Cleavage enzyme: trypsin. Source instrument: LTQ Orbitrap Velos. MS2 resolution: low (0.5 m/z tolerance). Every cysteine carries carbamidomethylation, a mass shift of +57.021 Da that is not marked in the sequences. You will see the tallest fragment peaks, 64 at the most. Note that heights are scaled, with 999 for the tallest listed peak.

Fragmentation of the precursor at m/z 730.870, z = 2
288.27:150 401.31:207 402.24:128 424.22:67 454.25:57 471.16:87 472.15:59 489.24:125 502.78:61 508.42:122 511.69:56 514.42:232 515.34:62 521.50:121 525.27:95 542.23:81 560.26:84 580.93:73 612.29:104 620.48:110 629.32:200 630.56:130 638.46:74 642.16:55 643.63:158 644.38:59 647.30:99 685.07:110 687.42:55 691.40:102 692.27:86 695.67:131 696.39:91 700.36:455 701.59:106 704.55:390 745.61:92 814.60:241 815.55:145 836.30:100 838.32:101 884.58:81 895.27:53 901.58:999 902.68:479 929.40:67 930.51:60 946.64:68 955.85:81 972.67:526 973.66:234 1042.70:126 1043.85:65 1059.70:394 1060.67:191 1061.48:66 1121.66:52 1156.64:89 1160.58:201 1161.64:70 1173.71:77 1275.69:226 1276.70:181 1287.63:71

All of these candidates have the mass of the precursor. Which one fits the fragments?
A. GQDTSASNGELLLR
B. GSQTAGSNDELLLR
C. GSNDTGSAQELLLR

The answer is A. Matched b and y ions per candidate: 18 for A, 7 for B and 7 for C.

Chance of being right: 99%
Peaks accounted for: {"288.27": "y2", "401.31": "y3", "402.24": "b4", "471.16": "b5-H2O", "489.24": "b5", "514.42": "y4", "515.34": "y4 iso1", "521.50": "y10-H2O(2+)", "542.23": "b6-H2O", "560.26": "b6", "580.93": "y11(2+)", "629.32": "b7-H2O", "638.46": "y12(2+)", "647.30": "b7", "700.36": "y6", "814.60": "y7", "815.55": "y7 iso1", "884.58": "y8-NH3", "901.58": "y8", "902.68": "y8 iso1", "929.40": "b10-H2O", "972.67": "y9", "973.66": "y9 iso1", "1059.70": "y10", "1060.67": "y10 iso1", "1156.64": "b12-NH3", "1160.58": "y11", "1161.64": "y11 iso1", "1173.71": "b12", "1275.69": "y12", "1276.70": "y12 iso1"}